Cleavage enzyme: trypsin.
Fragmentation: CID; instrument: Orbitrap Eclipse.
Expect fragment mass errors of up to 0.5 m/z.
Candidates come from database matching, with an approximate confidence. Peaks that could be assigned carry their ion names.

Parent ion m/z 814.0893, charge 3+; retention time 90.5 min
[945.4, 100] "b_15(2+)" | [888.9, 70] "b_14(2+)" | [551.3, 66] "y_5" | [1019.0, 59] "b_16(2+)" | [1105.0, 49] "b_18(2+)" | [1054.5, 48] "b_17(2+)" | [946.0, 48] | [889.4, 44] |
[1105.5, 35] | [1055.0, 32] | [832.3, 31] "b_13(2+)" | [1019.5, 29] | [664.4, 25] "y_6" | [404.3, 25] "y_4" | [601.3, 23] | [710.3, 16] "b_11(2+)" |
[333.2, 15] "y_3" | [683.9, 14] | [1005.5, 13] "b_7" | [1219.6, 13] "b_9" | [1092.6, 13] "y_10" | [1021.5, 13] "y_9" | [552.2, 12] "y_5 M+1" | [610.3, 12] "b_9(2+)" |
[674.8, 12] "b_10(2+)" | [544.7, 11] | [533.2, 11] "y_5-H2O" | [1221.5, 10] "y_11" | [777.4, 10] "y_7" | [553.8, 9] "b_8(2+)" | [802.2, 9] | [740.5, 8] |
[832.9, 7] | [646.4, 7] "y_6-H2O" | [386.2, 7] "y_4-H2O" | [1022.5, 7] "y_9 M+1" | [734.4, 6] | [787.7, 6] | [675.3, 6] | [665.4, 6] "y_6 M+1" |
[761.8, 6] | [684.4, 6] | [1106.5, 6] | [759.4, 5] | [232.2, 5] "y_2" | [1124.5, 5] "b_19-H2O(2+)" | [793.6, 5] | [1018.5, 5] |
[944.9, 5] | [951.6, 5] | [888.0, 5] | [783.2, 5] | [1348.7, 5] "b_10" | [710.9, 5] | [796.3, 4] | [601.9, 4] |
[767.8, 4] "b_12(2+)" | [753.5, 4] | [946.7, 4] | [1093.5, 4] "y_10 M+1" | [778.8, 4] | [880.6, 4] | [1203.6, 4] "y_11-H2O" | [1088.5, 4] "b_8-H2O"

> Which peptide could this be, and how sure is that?
#1 [TMTpro]-ATLDNGETLEADEILFATGR | 99%